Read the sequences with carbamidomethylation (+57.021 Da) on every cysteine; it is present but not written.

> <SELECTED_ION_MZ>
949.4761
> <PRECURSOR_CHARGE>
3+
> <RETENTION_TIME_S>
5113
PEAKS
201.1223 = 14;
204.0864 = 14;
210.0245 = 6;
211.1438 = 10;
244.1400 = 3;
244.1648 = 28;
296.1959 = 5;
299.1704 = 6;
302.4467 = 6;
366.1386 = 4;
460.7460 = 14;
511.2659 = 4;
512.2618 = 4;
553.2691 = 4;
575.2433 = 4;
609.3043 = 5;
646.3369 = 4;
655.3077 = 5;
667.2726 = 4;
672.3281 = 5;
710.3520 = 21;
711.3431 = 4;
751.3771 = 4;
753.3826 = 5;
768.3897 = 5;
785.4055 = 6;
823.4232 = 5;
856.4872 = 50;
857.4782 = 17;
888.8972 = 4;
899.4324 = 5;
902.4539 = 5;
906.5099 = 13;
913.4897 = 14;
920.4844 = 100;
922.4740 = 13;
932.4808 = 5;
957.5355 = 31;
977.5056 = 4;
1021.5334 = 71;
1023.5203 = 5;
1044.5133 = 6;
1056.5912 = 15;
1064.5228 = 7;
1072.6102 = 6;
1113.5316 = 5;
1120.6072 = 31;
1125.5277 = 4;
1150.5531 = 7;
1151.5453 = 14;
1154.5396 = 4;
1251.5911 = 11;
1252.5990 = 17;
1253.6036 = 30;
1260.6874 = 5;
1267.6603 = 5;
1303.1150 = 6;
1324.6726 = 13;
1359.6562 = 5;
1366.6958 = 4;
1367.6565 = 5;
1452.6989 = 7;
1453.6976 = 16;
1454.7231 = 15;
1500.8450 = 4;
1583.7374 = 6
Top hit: ANLSSQALQMSLDYGFVTPLTSM[Oxidation]SIR
ID confidence: 99%
Modified residues: oxidation on M23 | Mass error: +2.6 ppm | Explained intensity: 56% | Bond coverage: 14 of 25 | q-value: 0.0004 | Protein's organism: Homo sapiens | Order taken from the database: A1-L3, S4-A7, S11-D13, S22-R26
Ions assigned: 201.1223 is internal LS, 211.1438 is internal PL, 299.1704 is b3, 460.7460 is y8++, 511.2659 is y9++, 609.3043 is y5, 655.3077 is b7-NH3, 672.3281 is b7, 710.3520 is y6, 768.3897 is b8-NH3, 785.4055 is b8, 823.4232 is y7, 856.4872 is y8-CH4SO, 913.4897 is b9, 920.4844 is y8, 957.5355 is y9-CH4SO, 1021.5334 is y9, 1044.5133 is b10, 1113.5316 is b11-H2O, 1120.6072 is y10, 1260.6874 is y12-CH4SO, 1267.6603 is y11, 1324.6726 is y12, 1359.6562 is b13

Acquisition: Biological source: Homo sapiens. Sample conditions: material: depleted plasma; time: baseline; treatment: none (pre-treatment); clinical group: axial spondyloarthritis, non-responder. The digesting enzyme was trypsin. Data acquired on Q Exactive HF.